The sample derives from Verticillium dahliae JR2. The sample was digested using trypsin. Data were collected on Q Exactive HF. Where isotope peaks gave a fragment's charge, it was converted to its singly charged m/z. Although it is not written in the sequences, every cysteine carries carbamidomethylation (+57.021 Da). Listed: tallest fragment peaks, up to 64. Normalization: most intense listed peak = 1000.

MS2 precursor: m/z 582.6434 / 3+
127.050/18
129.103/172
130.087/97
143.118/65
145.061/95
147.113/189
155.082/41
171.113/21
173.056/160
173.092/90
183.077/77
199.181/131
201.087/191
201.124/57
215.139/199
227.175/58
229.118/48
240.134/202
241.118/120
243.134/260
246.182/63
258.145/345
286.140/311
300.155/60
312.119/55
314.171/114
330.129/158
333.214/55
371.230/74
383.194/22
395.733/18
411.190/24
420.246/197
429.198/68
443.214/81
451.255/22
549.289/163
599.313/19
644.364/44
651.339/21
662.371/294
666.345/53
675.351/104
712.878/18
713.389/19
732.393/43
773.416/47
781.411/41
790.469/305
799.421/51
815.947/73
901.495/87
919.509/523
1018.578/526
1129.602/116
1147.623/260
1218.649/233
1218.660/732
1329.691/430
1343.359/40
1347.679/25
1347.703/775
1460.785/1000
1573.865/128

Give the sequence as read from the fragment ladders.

With m/z 582.6434 and charge 3+, the precursor has a neutral mass of 1744.908 Da.

y series, C-terminal end first, starting from the mass of water plus a proton (19.018):
y1 147.113: +128.095 = K
y2 246.182: +99.069 = V
y3 333.214: +87.032 = S
y4 420.246: +87.032 = S
y5 549.289: +129.043 = E
y6 662.371: +113.082 = L/I
y7 790.469: +128.098 = K
y8 919.509: +129.040 = E
y9 1018.578: +99.069 = V
y10 1147.623: +129.045 = E
y11 1218.660: +71.037 = A
y12 1347.703: +129.043 = E
y13 1460.785: +113.082 = L/I
y14 1573.865: +113.080 = L/I
From: last y ion; to: whole peptide (MH+); difference: 172.05 = maybe D + G; order not shown

b ladder as read from the N-terminus, with a proton (1.007) as the base:
b2 173.056: +172.049 = maybe D + G; order not shown
b3 286.140: +113.084 = L/I

Reading, N- to C-terminus: [172.049 Da]LLEAEVEKLESSVK (unresolved stretches are given as masses). Each L may be isoleucine.

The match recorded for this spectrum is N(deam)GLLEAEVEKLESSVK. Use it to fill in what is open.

172.049 Da is N(deam)G, whose residues add up to 172.048.
Peptide mass: 1744.909 Da (calculated).

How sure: firm
Fragment matches: y13 = 1460.79; y12 = 1347.70; y11 = 1218.66; y9 = 1018.58; y8 = 919.51; y12-H2O = 1329.69; a3 = 258.15; b3 = 286.14; y7 = 790.47; y6 = 662.37; y10 = 1147.62; internal LE = 243.13; internal LE-CO = 215.14; y4 = 420.25; internal EA = 201.09; y1 = 147.11; y1-H2O = 129.10; y5 = 549.29; b2 = 173.06; internal EAE = 330.13; internal LL-CO = 199.18; y14 = 1573.87; y10-H2O = 1129.60; internal LEA = 314.17; y1-NH3 = 130.09; a2 = 145.06; internal EA-CO = 173.09; y8-H2O = 901.50; internal LEAE = 443.21; internal EA-H2O = 183.08; internal EKL = 371.23; y15²⁺ = 815.95; internal EAEV = 429.20; internal GL-CO = 143.12; y2 = 246.18; internal AEV = 300.16; internal LL = 227.18; internal EV-CO = 201.12; y3 = 333.21; internal EAE-H2O = 312.12; internal EV = 229.12; y6-H2O = 644.36; y8-H2O²⁺ = 451.26; internal GL = 171.11; y7²⁺ = 395.73